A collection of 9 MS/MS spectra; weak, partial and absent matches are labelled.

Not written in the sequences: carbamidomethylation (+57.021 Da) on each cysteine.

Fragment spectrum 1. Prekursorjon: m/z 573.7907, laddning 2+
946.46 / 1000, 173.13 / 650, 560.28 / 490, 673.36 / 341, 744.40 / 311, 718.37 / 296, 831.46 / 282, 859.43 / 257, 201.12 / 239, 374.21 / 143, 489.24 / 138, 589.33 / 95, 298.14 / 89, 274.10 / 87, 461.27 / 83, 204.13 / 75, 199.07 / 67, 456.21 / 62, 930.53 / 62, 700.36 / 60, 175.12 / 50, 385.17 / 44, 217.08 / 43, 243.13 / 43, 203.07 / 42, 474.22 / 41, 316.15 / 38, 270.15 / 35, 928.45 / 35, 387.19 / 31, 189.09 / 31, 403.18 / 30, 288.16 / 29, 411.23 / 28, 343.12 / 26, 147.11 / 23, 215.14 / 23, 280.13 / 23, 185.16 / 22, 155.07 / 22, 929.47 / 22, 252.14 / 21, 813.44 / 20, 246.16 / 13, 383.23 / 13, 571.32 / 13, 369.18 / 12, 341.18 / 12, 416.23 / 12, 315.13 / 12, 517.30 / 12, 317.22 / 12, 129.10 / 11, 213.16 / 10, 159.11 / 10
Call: unassigned

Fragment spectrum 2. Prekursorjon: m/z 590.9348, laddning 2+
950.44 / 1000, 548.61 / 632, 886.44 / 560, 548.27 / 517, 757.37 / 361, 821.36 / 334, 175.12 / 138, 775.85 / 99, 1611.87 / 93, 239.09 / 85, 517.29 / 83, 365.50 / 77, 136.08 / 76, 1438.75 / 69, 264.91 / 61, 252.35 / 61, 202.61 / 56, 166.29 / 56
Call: no peptide assigned

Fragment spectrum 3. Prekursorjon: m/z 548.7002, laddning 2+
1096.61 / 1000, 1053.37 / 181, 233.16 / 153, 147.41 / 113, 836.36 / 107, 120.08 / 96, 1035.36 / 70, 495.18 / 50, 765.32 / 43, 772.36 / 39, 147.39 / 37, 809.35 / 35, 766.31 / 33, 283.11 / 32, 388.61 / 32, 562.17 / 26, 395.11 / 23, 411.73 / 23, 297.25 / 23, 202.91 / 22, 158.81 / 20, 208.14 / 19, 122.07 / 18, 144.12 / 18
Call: unknown

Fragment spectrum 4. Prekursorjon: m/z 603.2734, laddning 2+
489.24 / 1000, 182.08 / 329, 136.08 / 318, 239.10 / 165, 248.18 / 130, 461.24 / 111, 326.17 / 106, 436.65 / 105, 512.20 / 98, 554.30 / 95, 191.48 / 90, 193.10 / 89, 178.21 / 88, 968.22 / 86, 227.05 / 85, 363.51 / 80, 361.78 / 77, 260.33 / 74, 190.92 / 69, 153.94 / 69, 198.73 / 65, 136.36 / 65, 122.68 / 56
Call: no reliable match

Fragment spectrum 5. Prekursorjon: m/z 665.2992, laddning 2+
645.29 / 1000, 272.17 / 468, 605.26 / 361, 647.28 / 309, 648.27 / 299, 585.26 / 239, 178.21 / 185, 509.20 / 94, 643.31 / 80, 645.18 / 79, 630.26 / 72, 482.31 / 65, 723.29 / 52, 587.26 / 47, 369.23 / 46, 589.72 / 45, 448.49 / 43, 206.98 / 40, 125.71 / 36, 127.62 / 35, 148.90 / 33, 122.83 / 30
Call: none found

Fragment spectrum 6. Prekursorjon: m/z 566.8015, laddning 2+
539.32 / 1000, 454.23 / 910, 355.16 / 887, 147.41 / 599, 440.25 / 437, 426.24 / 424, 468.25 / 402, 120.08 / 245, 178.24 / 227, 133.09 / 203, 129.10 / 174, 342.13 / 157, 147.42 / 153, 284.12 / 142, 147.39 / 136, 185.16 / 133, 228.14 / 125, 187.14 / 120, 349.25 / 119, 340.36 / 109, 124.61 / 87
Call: none found

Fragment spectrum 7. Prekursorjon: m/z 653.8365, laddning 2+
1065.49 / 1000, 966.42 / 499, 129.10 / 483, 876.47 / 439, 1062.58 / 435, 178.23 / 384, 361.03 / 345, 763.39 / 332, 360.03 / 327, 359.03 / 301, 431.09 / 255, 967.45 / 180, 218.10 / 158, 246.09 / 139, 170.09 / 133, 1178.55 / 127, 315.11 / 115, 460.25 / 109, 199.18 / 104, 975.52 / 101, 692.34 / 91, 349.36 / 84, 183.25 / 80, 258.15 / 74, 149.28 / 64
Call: none found

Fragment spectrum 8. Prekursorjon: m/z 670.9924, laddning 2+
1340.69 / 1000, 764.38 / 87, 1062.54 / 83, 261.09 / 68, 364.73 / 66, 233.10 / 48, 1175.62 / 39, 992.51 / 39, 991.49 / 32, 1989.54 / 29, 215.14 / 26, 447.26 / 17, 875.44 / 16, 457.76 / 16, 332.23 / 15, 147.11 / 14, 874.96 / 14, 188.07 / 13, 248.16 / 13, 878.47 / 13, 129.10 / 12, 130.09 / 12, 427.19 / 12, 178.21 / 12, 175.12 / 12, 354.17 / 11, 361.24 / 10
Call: unidentified

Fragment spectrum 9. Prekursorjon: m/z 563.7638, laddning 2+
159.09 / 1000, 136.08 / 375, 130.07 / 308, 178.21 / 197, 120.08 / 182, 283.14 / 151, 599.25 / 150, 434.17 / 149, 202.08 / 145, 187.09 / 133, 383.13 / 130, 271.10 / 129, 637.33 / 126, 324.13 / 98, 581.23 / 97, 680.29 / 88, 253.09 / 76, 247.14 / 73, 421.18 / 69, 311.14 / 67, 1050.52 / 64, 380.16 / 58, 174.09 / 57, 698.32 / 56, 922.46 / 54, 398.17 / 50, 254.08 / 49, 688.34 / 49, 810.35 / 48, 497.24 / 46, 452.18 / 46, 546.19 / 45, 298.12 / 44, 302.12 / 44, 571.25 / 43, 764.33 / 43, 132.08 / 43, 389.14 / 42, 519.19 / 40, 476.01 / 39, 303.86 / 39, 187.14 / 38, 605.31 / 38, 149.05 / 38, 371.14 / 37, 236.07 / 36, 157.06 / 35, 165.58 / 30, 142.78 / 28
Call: unidentified

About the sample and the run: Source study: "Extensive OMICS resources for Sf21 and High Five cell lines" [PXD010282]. Species in the dataset: Spodoptera frugiperda and Trichoplusia ni. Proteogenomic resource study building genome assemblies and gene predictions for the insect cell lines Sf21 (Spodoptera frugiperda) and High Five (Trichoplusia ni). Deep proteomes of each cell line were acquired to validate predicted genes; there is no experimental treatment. Digested with trypsin. Fragment peaks have been charge-reduced to 1+ wherever their charge could be determined.